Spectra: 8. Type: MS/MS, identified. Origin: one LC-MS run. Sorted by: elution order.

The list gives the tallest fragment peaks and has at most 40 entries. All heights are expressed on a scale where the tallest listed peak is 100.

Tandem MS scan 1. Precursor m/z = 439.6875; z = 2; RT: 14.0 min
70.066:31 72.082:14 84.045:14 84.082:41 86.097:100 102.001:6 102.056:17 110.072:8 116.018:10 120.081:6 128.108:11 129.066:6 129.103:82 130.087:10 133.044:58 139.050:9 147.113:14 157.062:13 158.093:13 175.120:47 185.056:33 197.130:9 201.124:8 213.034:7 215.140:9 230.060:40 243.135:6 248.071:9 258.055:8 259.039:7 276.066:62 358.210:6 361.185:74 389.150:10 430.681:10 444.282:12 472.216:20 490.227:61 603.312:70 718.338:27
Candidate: C(cam)DLEGER, 0.99
Matched intensity: 62%
Annotation:
175.120  y1
361.185  y3
490.227  y4
603.312  y5
718.338  y6
276.066  b2
389.150  b3
158.093  y1-NH3
472.216  y4-H2O
258.055  b2-H2O
133.044  a1
248.071  a2
430.681  precursor-H2O(2+)
215.140  internal LE-CO
243.135  internal LE
84.045  immonium E-H2O
86.097  immonium L/I
102.056  immonium E

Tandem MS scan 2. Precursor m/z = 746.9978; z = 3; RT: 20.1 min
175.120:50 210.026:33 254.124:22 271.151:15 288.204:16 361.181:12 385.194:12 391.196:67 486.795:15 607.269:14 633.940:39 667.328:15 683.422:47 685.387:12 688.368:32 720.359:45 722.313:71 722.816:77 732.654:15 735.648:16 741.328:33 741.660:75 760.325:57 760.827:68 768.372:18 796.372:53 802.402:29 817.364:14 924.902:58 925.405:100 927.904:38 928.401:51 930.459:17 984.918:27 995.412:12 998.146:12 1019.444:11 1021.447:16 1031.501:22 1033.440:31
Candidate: NRNPNAEYREC(cam)DITDSER, 0.99
Matched intensity: 73%
Annotation:
175.120  y1
391.196  y3
607.269  y5
720.359  y6
995.412  y8
722.313  y11(2+)
927.904  y15(2+)
984.918  y16(2+)
271.151  b2
385.194  b3
667.328  b6
796.372  b7
760.325  b12(2+)
924.902  b15(2+)
817.364  y7-H2O
254.124  b2-NH3
768.372  a7
741.328  precursor-NH3(3+)
722.816  y11(2+)+i
741.660  precursor-NH3(3+)+i
760.827  b12(2+)+i
925.405  b15(2+)+i
928.401  y15(2+)+i

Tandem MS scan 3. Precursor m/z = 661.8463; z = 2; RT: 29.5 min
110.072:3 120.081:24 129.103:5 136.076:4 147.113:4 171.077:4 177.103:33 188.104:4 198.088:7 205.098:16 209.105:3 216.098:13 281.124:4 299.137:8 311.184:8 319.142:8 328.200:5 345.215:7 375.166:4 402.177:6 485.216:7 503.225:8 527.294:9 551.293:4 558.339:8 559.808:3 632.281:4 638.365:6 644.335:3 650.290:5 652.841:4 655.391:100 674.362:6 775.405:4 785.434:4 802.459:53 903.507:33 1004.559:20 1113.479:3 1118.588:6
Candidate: GFNTTFPGRPTK, 0.99
Matched intensity: 85%
Annotation:
147.113  y1
345.215  y3
558.339  y5
655.391  y6
328.200  y6(2+)
802.459  y7
903.507  y8
1004.559  y9
1118.588  y10
559.808  y10(2+)
205.098  b2
319.142  b3
129.103  y1-H2O
638.365  y6-NH3
785.434  y7-NH3
551.293  y10-NH3(2+)
402.177  b4-H2O
503.225  b5-H2O
650.290  b6-H2O
177.103  a2
652.841  precursor-H2O(2+)
188.104  internal NT-CO
198.088  internal NT-H2O
216.098  internal NT
311.184  internal PGR
120.081  immonium F

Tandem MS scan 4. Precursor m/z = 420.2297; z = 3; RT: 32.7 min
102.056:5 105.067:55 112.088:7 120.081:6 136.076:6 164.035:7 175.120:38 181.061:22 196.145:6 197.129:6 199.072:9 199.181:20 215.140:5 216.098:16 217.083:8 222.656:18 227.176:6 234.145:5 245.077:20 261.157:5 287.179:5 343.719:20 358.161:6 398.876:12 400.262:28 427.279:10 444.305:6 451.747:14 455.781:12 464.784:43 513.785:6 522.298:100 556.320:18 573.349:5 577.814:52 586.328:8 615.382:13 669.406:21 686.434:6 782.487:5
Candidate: SQDEILELRR, 0.99
Matched intensity: 75%
Annotation:
175.120  y1
444.305  y3
222.656  y3(2+)
573.349  y4
287.179  y4(2+)
686.434  y5
343.719  y5(2+)
400.262  y6(2+)
464.784  y7(2+)
522.298  y8(2+)
586.328  y9(2+)
216.098  b2
427.279  y3-NH3
556.320  y4-NH3
669.406  y5-NH3
782.487  y6-NH3
455.781  y7-H2O(2+)
513.785  y8-NH3(2+)
577.814  y9-NH3(2+)
199.072  b2-NH3
199.181  internal IL-CO
217.083  internal DE-CO
227.176  internal IL
245.077  internal DE
358.161  internal DEI
102.056  immonium E
112.088  immonium R-NH3

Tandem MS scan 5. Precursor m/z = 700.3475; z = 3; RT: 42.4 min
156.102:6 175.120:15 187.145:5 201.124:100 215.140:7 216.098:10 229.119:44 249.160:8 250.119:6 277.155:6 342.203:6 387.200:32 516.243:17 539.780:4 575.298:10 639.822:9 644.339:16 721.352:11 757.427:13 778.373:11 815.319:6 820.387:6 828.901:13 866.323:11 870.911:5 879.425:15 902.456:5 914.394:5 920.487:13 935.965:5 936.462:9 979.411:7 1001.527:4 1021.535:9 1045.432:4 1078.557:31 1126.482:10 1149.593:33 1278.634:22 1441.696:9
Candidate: DILTTNYEAGTYLKEPDR, 0.99
Matched intensity: 88%
Annotation:
175.120  y1
387.200  y3
516.243  y4
644.339  y5
757.427  y6
920.487  y7
1021.535  y8
1078.557  y9
539.780  y9(2+)
1149.593  y10
575.298  y10(2+)
1278.634  y11
639.822  y11(2+)
1441.696  y12
721.352  y12(2+)
778.373  y13(2+)
828.901  y14(2+)
879.425  y15(2+)
935.965  y16(2+)
229.119  b2
342.203  b3
820.387  y14-NH3(2+)
870.911  y15-NH3(2+)
201.124  a2
187.145  internal LT-CO
215.140  internal LT
216.098  internal TN
249.160  internal YL-CO
277.155  internal YL
936.462  y16(2+)+i

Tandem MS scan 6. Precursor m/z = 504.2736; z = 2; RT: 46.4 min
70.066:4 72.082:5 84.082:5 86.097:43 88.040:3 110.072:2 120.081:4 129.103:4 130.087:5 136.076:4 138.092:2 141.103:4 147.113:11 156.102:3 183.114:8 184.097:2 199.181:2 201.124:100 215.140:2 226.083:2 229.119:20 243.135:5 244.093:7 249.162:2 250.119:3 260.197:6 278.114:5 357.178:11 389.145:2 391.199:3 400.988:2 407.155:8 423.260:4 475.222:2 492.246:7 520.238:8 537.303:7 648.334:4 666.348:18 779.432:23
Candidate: DLLENYIK, 0.99
Matched intensity: 87%
Annotation:
147.113  y1
260.197  y2
423.260  y3
537.303  y4
666.348  y5
779.432  y6
229.119  b2
129.103  y1-H2O
130.087  y1-NH3
648.334  y5-H2O
88.040  a1
201.124  a2
215.140  internal LE-CO
226.083  internal EN-H2O
243.135  internal LE
244.093  internal EN
250.119  internal NY-CO
278.114  internal NY
357.178  internal LEN
389.145  internal ENY-H2O
391.199  internal NYI
407.155  internal ENY
520.238  internal LENY
84.082  immonium K-NH3
86.097  immonium L/I
136.076  immonium Y

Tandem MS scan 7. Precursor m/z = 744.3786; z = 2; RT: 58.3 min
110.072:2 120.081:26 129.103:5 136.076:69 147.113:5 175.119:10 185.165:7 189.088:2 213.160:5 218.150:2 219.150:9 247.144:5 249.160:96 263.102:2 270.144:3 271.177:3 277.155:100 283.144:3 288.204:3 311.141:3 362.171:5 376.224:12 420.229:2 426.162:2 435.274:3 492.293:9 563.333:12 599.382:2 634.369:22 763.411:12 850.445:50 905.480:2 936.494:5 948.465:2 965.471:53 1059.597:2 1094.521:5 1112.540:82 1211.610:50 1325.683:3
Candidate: YLVFDSEAAGFLR, 0.99
Matched intensity: 93%
Annotation:
175.119  y1
288.204  y2
435.274  y3
492.293  y4
563.333  y5
634.369  y6
763.411  y7
850.445  y8
965.471  y9
1112.540  y10
1211.610  y11
277.155  b2
376.224  b3
271.177  y2-NH3
1094.521  y10-H2O
249.160  a2
185.165  internal LV-CO
213.160  internal LV
219.150  internal VF-CO
247.144  internal VF
263.102  internal FD
362.171  internal VFD
120.081  immonium F
136.076  immonium Y

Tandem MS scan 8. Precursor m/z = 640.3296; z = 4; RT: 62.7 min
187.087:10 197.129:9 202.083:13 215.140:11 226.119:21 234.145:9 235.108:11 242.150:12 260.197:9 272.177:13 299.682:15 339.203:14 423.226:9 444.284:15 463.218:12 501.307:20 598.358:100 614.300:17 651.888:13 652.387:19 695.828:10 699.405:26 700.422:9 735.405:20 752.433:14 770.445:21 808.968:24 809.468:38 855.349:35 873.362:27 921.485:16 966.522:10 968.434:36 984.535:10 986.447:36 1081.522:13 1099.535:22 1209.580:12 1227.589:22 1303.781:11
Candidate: EIEDRDDIIQYALDVATPGPLSK, 0.99
Matched intensity: 68%
Annotation:
234.145  y2
444.284  y4
501.307  y5
598.358  y6
299.682  y6(2+)
699.405  y7
770.445  y8
984.535  y10
873.362  b7
986.447  b8
1099.535  b9
1227.589  b10
614.300  b10(2+)
695.828  b11(2+)
242.150  y5-H2O(2+)
752.433  y8-H2O
966.522  y10-H2O
855.349  b7-H2O
968.434  b8-H2O
1081.522  b9-H2O
1209.580  b10-H2O
215.140  a2
235.108  internal YA
463.218  internal YALD

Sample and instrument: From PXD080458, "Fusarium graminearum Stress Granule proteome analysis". The analysed material came from Fusarium graminearum. Sample details: extract: stress granule-enriched fraction. Protease: trypsin. The instrument used was Q Exactive.